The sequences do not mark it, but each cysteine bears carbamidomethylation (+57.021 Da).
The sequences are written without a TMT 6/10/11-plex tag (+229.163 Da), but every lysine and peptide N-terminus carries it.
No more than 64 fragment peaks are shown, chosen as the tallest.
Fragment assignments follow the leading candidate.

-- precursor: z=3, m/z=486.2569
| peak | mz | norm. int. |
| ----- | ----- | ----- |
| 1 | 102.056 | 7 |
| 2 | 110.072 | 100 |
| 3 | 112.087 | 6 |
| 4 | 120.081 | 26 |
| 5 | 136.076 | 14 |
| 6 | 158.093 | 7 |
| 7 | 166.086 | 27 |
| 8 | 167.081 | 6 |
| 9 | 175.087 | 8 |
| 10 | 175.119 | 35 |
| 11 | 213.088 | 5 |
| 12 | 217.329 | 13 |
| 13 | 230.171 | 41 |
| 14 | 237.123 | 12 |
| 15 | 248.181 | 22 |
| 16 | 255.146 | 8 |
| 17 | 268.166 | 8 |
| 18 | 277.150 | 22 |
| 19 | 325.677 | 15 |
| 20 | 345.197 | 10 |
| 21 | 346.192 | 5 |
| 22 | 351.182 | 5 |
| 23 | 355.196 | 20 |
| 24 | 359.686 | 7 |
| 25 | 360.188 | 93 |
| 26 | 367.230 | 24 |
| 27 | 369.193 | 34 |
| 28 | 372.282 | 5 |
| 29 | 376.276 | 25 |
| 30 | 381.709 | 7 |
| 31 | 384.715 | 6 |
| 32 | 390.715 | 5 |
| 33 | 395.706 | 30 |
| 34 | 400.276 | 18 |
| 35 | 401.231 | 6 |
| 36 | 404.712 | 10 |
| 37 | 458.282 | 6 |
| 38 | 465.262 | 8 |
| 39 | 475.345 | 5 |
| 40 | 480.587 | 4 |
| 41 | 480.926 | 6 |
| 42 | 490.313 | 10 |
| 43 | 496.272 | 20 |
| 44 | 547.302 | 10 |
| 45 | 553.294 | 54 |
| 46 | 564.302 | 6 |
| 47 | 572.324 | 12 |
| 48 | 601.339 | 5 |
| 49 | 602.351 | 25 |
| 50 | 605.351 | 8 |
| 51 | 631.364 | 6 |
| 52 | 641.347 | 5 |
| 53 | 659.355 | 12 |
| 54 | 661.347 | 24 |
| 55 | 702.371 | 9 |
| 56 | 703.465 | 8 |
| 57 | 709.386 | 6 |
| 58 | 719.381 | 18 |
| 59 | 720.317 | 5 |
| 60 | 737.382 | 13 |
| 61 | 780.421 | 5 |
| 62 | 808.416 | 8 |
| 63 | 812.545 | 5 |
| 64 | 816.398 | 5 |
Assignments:
ion	m/z
y1	175.119
y4	547.302
y5	661.347
b1	345.197
b2	458.282
b3	572.324
b4	659.355
y1-NH3	158.093
b4-H2O	641.347
a4	631.364
immonium H	110.072
immonium R-NH3	112.087
cleaved tag	230.171
Leading candidate: DLNSHNCLVR - 99%
Modified residues: only the fixed ones | Bonds covered: 7 of 9 | Organism: Rattus norvegicus | Neutral mass: 1455.749 Da

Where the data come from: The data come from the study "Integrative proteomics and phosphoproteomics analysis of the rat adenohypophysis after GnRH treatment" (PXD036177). The specimen is from Rattus norvegicus. Sample details: material: adenohypophysis; multiplexed conditions: negative control and GnRH (gonadorelin) treated. Proteolytic enzyme: trypsin. Fragmentation was carried out by HCD, with Q Exactive HF as the instrument.